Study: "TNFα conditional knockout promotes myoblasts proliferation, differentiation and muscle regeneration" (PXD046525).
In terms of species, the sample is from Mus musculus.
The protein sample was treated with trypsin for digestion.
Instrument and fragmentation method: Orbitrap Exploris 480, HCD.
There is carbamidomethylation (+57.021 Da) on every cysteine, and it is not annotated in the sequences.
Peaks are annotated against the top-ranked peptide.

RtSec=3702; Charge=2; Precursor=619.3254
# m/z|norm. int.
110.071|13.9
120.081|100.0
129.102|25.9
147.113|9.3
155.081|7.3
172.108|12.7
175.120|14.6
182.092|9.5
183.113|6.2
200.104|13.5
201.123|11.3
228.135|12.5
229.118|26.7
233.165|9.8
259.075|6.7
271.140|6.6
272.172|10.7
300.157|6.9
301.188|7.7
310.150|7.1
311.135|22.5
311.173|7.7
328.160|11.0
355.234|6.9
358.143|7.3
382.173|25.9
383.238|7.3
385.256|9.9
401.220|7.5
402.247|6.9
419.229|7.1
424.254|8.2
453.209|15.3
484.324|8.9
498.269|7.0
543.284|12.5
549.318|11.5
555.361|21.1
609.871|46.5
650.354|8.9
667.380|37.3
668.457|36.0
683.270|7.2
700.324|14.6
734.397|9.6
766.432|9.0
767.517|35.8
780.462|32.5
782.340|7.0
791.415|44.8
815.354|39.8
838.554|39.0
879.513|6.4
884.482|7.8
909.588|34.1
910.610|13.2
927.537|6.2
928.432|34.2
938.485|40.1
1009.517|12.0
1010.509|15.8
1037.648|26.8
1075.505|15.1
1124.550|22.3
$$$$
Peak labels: 175.120 = y(1) +R, 402.247 = y(3) +LN, 549.318 = y(4) +F, 734.397 = y(6) +NA, 791.415 = y(7) +G, 938.485 = y(8) +F, 1009.517 = y(9) +A, 1124.550 = y(10) +N[Deamidated], 229.118 = b(2) +LN[Deamidated], 300.157 = b(3) +A, 201.123 = a(2), 120.081 = immonium F
Shortlist:
  LN[Deamidated]AFGNAFLNR [fairly high, 85%]
PTMs: deamidation on N2
Mass error: +9.0 ppm
Intensity explained: 27%
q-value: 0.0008
Neutral mass: 1236.636 Da